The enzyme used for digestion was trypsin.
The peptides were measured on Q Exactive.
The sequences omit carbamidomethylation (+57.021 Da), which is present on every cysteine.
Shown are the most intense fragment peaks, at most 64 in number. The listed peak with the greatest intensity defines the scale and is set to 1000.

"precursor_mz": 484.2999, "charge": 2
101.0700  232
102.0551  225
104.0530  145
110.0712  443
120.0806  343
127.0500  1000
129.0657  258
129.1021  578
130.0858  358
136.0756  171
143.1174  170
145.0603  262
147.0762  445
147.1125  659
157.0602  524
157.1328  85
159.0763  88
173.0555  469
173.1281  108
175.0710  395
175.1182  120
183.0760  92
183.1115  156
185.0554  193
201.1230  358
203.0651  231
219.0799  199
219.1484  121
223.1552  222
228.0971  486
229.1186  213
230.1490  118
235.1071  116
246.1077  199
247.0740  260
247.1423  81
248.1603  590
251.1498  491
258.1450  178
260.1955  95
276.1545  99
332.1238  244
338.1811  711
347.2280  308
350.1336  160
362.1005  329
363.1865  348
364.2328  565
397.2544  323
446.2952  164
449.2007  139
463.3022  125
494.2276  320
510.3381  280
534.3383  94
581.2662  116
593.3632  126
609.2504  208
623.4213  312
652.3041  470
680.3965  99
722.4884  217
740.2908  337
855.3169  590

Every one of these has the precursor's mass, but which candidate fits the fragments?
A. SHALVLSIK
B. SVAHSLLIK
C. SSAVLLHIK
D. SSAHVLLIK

C, which is SSAVLLHIK.

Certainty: 99%
Ion assignments:
* 110.0712 = Imm-H
* 129.1021 = y1-H2O
* 130.0858 = y1-NH3
* 147.0762 = a2
* 147.1125 = y1
* 157.0602 = b2-H2O
* 175.0710 = b2
* 228.0971 = b3-H2O
* 246.1077 = b3
* 258.1450 = int(SAV)
* 260.1955 = y2
* 364.2328 = int(LLH)
* 397.2544 = y3
* 463.3022 = int(VLLH)
* 510.3381 = y4
* 623.4213 = y5
* 722.4884 = y6
Probable co-eluting peptide: IDMDMSEK (2+, m/z 484.71): b2 229.1186, y2 276.1545, y3 363.1865, y4 494.2276, y5 609.2504, y6 740.2908, y7 855.3169